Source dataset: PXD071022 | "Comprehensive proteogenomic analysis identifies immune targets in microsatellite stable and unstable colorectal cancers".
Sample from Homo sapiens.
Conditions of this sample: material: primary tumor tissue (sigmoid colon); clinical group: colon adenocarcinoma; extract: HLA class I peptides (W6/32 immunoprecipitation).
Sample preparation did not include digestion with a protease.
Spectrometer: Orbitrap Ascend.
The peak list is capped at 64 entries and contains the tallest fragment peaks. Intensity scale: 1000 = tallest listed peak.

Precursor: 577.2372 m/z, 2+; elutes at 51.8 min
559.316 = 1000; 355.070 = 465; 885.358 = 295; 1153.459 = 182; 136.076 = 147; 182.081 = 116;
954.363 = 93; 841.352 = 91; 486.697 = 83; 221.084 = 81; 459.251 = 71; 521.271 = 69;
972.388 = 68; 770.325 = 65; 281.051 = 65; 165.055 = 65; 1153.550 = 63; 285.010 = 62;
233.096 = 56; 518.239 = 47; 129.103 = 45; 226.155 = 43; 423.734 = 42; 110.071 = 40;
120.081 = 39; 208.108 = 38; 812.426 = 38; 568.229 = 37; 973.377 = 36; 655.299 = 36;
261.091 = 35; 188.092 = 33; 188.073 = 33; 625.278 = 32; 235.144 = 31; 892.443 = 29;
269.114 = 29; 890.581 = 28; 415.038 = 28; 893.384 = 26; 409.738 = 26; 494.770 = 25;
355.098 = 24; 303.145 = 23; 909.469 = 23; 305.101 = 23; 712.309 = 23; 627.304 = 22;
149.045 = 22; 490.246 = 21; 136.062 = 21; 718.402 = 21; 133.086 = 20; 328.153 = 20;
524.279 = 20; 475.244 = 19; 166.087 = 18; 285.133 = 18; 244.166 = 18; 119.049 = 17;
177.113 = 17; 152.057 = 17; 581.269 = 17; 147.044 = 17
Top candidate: MENIHSEMY (0.99)
PTMs: none; Formula: C48H72N12O17S2; Theoretical neutral mass: 1152.4580 Da; Protein match: Ribonucleoside-diphosphate reductase subunit M2 (RRM2, P31350); Location: 168-176
Interpreted peaks: 182.081 y1 +Y | 893.384 y7 | 261.091 b2 +ME | 625.278 b5 +NIH | 712.309 b6 +S | 841.352 b7 +E | 972.388 b8 +M | 486.697 b8 2+ | 233.096 a2 | 568.229 parent-H2O 2+ | 1153.459 parent | 110.071 imm. H | 136.076 imm. Y